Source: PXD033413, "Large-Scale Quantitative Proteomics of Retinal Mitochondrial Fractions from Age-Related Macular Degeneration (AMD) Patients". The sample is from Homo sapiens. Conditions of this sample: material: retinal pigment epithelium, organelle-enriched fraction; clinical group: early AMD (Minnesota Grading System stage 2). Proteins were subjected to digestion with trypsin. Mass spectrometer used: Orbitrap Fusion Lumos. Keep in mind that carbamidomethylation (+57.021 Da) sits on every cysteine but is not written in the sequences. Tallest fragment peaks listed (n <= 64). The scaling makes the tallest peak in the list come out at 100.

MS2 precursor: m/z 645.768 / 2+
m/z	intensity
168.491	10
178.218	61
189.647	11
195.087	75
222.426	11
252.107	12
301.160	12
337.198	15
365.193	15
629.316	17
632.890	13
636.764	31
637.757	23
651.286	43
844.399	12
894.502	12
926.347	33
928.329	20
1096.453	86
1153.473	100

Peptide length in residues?
The peptide is 11 residues long.

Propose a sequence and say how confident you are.
  HGGICDCQTSR (confident)

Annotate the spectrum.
[(195.087, "b2"), (252.107, "b3"), (337.198, "a4"), (365.193, "b4"), (636.764, "prec-H2O(2+)"), (651.286, "y5"), (926.347, "y7"), (928.329, "b8"), (1096.453, "y9"), (1153.473, "y10")]